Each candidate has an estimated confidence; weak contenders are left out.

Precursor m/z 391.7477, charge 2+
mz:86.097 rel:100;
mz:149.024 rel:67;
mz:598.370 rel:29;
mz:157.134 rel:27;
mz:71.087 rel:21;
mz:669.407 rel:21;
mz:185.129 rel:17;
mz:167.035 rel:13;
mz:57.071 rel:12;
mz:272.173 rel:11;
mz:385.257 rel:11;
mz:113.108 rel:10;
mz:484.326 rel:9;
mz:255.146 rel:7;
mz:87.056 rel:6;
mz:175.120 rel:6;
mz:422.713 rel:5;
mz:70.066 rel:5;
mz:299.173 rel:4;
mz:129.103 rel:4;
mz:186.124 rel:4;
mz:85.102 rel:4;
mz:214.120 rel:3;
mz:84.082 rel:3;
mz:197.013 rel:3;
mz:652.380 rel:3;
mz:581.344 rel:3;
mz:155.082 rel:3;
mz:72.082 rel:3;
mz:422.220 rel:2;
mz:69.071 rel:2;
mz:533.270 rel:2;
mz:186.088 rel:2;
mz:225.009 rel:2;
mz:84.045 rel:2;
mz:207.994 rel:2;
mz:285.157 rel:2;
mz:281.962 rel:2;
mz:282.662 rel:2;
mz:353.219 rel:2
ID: IANVIPR - secure
Mods: none
Formula: C35H63N11O9
Calculated mass: 781.4810 Da
Mass error: -0.2 ppm
Order not fixed by the main ion series: none
Fragment ions:
70.066 → imm(P)
72.082 → imm(V)
86.097 → imm(L/I)
87.056 → imm(N)
157.134 → a2
175.120 → y1
185.129 → b2
186.088 → int AN
186.124 → int NV-CO
214.120 → int NV
255.146 → y2-NH3
272.173 → y2
285.157 → int ANV
299.173 → b3
385.257 → y3
484.326 → y4
581.344 → y5-NH3
598.370 → y5
652.380 → y6-NH3
669.407 → y6

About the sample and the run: Cleavage enzyme: trypsin. Source instrument: Q Exactive.